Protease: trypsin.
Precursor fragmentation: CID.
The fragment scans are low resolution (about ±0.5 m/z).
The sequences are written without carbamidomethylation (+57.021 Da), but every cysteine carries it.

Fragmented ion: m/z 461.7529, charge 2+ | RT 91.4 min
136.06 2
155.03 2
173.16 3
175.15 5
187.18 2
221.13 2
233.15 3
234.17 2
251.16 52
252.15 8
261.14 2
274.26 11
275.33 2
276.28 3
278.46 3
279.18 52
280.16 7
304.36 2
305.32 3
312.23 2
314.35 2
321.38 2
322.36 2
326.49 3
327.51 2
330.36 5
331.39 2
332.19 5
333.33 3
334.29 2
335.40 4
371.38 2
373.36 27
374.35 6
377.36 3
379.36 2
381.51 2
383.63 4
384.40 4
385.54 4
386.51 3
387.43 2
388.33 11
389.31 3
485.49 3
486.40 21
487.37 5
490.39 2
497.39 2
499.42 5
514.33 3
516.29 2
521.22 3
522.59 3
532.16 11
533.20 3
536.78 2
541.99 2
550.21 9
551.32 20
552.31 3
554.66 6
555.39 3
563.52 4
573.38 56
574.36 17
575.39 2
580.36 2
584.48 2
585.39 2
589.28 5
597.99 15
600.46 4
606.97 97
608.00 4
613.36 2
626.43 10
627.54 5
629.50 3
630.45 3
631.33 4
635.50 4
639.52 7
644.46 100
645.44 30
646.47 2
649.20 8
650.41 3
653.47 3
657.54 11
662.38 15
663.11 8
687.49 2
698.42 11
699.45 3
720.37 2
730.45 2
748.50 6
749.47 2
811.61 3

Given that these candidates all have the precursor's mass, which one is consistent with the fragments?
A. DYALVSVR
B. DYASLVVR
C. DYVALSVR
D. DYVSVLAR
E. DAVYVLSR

B fits best. b and y ions matched in the spectrum: 8 for A, 11 for B, 7 for C, 5 for D and 3 for E.

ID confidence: firm
Interpreted peaks:
y1 175.15
a2 251.16
b2-H2O 261.14
y2 274.26
b2 279.18
b3-H2O 332.19
y3 373.36
y3 13C 374.35
y4 486.40
y4 13C 487.37
b5 550.21
y5-H2O 555.39
y5 573.38
y5 13C 574.36
y6-H2O 626.43
y6-H2O 13C 627.54
b6-H2O 631.33
y6 644.46
y6 13C 645.44
b7-H2O 730.45
b7 748.50
b7 13C 749.47